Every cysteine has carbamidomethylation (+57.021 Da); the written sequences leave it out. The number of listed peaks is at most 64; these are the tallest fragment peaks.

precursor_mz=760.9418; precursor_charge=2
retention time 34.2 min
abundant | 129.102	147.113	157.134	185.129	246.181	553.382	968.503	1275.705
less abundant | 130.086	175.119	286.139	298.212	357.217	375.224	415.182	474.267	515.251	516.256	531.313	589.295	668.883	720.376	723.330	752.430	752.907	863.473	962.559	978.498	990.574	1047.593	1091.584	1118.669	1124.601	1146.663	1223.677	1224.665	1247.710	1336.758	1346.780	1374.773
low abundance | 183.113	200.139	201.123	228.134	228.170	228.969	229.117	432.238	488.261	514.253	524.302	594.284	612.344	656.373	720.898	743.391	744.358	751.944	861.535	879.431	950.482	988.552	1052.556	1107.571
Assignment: AIIVRPPNEGVEVK (confidence 99%)
Modified residues: none
Molecular formula: C68H117N19O20
Mass error: -2.1 ppm
Share of listed intensity explained: 75%
Bond coverage: 10 of 13
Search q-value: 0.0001
Precursor neutral mass: 1519.869 Da
Peak annotations: y1-H2O = 129.102; y1-NH3 = 130.086; y1 = 147.113; a2 = 157.134; b2 = 185.129; VE-CO internal = 201.123; y2-H2O = 228.170; VE internal = 229.117; y2 = 246.181; EGV internal = 286.139; b3 = 298.212; y3-H2O = 357.217; y3 = 375.224; EGVE internal = 415.182; b10++ = 524.302; y5 = 531.313; b5 = 553.382; PPNEGV internal = 594.284; y11++ = 612.344; y12++ = 668.883; precursor-H2O++ = 751.944; precursor-NH3++ = 752.430; b8 = 861.535; y9 = 968.503; b9 = 990.574; b10 = 1047.593; y10-NH3 = 1107.571; a11 = 1118.669; y10 = 1124.601; b11 = 1146.663; y11 = 1223.677; a12 = 1247.710; b12 = 1275.705; y12 = 1336.758; a13 = 1346.780; b13 = 1374.773

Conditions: Conditions of this sample: organism: Metallosphaera javensis; material: whole cells; treatment: none (host monoculture). The digestion used trypsin. MS2 spectra: HCD, acquired on Orbitrap Exploris 480.